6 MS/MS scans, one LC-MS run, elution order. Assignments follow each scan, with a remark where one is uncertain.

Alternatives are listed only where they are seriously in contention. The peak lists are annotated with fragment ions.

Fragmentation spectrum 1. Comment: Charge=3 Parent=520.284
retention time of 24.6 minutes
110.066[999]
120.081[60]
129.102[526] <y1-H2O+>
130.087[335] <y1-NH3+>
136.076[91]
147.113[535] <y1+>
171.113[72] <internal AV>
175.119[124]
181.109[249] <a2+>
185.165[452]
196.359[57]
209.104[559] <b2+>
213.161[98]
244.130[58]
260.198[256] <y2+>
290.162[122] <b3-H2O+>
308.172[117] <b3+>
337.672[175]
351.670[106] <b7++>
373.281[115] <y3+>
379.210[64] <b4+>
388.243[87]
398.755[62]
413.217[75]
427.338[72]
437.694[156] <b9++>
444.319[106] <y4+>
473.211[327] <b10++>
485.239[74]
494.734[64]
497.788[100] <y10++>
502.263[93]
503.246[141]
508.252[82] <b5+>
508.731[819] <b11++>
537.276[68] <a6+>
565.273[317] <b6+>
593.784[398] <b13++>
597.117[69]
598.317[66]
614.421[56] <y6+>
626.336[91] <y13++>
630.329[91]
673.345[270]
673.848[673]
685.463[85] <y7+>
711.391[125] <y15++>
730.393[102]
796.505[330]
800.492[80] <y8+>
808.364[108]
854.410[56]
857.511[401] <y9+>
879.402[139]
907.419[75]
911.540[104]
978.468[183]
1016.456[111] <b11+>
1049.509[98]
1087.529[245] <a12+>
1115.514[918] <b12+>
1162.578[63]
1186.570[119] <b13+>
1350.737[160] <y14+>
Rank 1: HAVAEGHGDAAVALLK - 99%
PTMs: none; Backbone bonds with an ion: 15 of 15; Termini: one end was not made by the enzyme; Residues the ladder does not order: none

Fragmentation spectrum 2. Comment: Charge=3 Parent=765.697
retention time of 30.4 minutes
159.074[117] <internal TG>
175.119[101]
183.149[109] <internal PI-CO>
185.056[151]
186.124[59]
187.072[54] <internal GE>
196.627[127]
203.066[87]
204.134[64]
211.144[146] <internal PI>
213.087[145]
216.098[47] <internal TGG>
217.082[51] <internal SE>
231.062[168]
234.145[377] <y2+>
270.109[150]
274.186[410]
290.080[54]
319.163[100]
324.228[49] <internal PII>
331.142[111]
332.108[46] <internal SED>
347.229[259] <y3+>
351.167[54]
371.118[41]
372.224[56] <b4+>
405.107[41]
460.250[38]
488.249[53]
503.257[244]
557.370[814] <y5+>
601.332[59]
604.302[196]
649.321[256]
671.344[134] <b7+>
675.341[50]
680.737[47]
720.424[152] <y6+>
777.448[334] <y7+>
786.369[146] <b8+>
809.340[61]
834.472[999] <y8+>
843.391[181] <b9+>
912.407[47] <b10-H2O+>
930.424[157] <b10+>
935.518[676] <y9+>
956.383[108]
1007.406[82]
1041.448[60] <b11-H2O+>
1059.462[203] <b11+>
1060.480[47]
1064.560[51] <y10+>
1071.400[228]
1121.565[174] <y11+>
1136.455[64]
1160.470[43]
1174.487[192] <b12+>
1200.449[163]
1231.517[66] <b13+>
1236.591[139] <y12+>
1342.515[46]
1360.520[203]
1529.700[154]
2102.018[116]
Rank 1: KATAGQNN(deam)GSEDGETGGYPIISK - 98%
PTMs: deamidation on N8; Backbone bonds with an ion: 15 of 22; Residues the ladder does not order: K1-A4, G5-N7, P19-I20, S22-K23

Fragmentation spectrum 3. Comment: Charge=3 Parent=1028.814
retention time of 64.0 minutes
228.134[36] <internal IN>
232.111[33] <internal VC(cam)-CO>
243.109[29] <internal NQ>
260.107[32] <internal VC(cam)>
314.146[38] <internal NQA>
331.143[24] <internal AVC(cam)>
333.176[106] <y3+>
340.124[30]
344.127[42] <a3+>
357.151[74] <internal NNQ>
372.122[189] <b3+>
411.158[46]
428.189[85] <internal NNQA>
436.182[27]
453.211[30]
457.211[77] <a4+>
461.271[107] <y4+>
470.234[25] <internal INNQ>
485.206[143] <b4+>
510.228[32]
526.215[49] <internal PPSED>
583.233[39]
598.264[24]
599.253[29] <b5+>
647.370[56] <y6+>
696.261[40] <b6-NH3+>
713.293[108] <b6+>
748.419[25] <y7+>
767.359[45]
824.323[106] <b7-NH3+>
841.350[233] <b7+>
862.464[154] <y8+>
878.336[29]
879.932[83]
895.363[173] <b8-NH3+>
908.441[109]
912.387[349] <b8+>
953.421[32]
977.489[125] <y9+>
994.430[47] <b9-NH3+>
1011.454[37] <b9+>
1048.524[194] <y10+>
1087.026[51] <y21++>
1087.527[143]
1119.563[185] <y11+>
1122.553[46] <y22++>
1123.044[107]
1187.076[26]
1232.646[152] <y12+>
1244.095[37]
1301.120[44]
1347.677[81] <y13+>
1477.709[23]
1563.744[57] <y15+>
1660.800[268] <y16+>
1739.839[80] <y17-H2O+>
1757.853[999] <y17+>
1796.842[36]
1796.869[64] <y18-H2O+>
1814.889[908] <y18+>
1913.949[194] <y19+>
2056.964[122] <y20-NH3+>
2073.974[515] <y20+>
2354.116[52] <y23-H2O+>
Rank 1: C(pyrocam)EVINNQAVC(cam)VGPPSEDLAADNTSVKGEK - 70%

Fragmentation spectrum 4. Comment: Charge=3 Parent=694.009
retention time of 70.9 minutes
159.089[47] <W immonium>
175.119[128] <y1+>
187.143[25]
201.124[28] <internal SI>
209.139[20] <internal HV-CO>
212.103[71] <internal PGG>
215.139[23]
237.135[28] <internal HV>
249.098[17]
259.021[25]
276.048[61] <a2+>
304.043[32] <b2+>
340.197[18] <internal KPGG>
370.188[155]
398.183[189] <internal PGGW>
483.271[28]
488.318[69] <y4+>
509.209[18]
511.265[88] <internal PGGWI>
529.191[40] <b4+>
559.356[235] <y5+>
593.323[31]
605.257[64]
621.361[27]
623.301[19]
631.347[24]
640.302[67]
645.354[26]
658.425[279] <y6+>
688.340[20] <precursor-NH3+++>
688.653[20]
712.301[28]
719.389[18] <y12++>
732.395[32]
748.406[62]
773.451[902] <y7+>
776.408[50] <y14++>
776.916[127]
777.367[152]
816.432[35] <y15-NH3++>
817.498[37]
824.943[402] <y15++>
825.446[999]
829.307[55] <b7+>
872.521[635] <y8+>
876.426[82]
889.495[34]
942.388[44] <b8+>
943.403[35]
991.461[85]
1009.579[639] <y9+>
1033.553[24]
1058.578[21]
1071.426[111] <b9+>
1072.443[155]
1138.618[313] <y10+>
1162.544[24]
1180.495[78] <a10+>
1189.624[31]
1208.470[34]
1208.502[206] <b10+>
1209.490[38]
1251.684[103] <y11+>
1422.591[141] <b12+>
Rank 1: C(pyrocam)C(cam)KPGGWIEHVDVASIIR - 90%
PTMs: cyclised carbamidomethylation on C1 and carbamidomethylation on C2; Backbone bonds with an ion: 13 of 17; Residues the ladder does not order: C1-C2, S15-I17

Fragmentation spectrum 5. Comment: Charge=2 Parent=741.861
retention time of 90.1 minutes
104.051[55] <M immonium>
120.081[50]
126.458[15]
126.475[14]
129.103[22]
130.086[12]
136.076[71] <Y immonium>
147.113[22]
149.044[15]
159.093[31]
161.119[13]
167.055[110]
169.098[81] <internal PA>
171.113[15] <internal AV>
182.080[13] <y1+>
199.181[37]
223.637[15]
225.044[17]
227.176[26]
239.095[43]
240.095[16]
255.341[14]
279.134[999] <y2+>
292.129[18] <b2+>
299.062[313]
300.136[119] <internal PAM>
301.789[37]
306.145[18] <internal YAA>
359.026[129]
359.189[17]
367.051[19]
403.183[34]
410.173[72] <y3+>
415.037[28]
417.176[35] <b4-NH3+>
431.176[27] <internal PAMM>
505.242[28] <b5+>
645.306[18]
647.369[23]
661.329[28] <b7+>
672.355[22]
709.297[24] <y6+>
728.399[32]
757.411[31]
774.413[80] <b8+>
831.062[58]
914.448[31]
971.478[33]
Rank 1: QYAAAVGLPAMMPY - 99%
PTMs: none; Backbone bonds with an ion: 7 of 13; Termini: one end was not made by the enzyme; Residues the ladder does not order: Q1-Y2, V6-G7, P9-M11

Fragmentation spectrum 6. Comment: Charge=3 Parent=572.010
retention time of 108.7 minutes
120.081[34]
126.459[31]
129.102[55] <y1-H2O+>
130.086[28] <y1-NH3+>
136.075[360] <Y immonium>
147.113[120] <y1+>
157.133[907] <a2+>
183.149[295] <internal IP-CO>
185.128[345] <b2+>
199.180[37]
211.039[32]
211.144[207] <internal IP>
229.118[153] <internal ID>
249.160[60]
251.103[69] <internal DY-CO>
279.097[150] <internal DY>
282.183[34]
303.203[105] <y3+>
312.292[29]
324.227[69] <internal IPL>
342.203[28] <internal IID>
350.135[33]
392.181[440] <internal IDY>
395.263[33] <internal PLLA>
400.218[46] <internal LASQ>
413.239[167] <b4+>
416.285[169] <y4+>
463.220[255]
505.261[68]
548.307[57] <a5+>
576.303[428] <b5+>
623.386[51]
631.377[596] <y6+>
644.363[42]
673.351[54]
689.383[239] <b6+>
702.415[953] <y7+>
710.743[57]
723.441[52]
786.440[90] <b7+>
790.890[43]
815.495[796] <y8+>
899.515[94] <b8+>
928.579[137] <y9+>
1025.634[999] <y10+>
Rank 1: AIIDYIPLLASQLGVK - 99%
PTMs: none; Backbone bonds with an ion: 11 of 15; Termini: one end was not made by the enzyme; Residues the ladder does not order: A1-I2, I3-D4, S11-Q12, G14-V15

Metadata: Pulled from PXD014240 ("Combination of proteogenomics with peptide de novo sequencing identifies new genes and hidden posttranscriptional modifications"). The specimen is from Sordaria macrospora. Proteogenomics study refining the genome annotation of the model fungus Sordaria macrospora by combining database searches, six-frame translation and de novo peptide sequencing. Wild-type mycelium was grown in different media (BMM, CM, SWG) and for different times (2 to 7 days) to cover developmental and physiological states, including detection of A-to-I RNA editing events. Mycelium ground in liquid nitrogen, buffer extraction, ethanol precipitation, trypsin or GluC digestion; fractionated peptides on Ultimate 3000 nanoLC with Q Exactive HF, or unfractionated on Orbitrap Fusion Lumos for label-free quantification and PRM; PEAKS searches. Experimental condition: strain: R19027 (wild type); genotype: wild type; genome: PRJNA391581; material: mycelium; time: 7 days; medium: BMM liquid medium; method: trypsin digestion, pH 8. Protein cleavage by trypsin.